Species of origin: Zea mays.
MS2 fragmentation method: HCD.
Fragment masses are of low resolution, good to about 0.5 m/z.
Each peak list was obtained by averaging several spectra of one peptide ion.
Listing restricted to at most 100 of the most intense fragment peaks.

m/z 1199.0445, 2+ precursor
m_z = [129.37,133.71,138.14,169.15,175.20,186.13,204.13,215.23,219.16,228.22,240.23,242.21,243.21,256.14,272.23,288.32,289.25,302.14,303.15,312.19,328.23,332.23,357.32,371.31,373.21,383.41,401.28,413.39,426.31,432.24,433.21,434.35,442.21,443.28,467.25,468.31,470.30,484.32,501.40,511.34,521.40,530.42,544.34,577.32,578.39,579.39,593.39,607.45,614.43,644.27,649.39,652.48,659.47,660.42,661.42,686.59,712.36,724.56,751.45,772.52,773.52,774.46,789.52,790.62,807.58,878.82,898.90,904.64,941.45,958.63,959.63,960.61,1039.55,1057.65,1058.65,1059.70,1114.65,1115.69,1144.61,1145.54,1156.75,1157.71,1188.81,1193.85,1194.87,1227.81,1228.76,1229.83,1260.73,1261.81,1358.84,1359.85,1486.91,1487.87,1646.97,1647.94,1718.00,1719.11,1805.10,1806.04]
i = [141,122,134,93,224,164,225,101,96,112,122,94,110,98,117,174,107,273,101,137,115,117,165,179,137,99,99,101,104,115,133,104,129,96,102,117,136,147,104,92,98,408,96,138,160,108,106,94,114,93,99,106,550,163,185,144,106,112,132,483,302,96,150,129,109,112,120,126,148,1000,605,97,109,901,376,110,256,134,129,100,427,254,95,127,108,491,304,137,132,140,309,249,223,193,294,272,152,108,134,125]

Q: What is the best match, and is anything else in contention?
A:
1) SDVMC(+57.02)SAC(+57.02)QMAVVWIENQLR (confidence 0.99)

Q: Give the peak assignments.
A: 288.32 [y2], 530.42 [y4], 659.47 [y5], 772.52 [y6], 958.63 [y7], 1057.65 [y8], 1156.75 [y9], 1227.81 [y10], 614.43 [y10(2+)], 1358.84 [y11], 1486.91 [y12], 1646.97 [y13], 1718.00 [y14], 1805.10 [y15], 302.14 [b3], 433.21 [b4], 593.39 [b5], 751.45 [b7], 1039.55 [b9], 175.20 [y1 or a2], 660.42 [y5 13C], 773.52 [y6 13C], 959.63 [y7 13C], 1058.65 [y8 13C], 1157.71 [y9 13C], 1228.76 [y10 13C], 1359.85 [y11 13C], 1487.87 [y12 13C], 1647.94 [y13 13C], 1719.11 [y14 13C], 1806.04 [y15 13C]

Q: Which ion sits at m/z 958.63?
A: The identity of the m/z 958.63 peak is y7: the last 7 residues (WIENQLR), charge 1+.

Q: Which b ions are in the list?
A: b3, b4, b5, b7 and b9.

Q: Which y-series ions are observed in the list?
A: y2, y4, y5, y6, y7, y8, y9, y10, y11, y12, y13, y14 and y15.